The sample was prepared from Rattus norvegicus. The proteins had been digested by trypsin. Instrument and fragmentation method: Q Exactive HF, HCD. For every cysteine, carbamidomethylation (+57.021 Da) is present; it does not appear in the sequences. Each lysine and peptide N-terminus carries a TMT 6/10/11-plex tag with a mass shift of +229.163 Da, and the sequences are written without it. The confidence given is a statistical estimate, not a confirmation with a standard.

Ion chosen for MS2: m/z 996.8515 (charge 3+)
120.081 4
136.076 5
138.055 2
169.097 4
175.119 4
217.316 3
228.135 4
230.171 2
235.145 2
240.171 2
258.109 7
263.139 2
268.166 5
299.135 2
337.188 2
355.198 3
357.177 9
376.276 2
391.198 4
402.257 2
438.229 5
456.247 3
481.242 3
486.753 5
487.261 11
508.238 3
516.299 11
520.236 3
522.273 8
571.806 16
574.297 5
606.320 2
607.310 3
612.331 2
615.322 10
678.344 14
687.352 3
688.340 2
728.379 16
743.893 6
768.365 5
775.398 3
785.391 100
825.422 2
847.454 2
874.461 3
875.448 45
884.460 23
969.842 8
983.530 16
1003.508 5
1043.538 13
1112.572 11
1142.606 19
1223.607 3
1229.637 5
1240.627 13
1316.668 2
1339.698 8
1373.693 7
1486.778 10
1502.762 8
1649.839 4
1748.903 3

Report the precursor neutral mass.
By the relation M = (m/z − 1.00728) × 3, M is 2987.533 Da.

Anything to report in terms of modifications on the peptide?
No modifications to list.

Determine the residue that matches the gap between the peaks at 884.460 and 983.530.
The interval measures 99.070 and matches valine (V), residue mass 99.068.

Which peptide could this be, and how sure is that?
TANPDFPAVSSGIYVQEVVPNSPSQR (0.99)

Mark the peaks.
175.119 → y1
487.261 → y4
574.297 → y5
688.340 → y6
785.391 → y7
884.460 → y8
983.530 → y9
1112.572 → y10
1240.627 → y11
1339.698 → y12
1502.762 → y13
402.257 → b2
516.299 → b3
728.379 → b5
875.448 → b6
1043.538 → b8
1142.606 → b9
1229.637 → b10
1316.668 → b11
1373.693 → b12
1486.778 → b13
1649.839 → b14
1748.903 → b15
768.365 → y7-17
1223.607 → y11-17
847.454 → a6
169.097 → internal-PA
228.135 → internal-VQ
235.145 → internal-YV-28
258.109 → internal-QE
263.139 → internal-YV
268.166 → internal-PAV
299.135 → internal-PNS
355.198 → internal-PAVS
357.177 → internal-VQE
391.198 → internal-YVQ
456.247 → internal-VQEV
120.081 → immonium F
136.076 → immonium Y
230.171 → whole tag

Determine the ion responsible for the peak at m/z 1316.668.
Assignment for m/z 1316.668: b11, i.e. the first 11 residues (TANPDFPAVSS), charge 1+.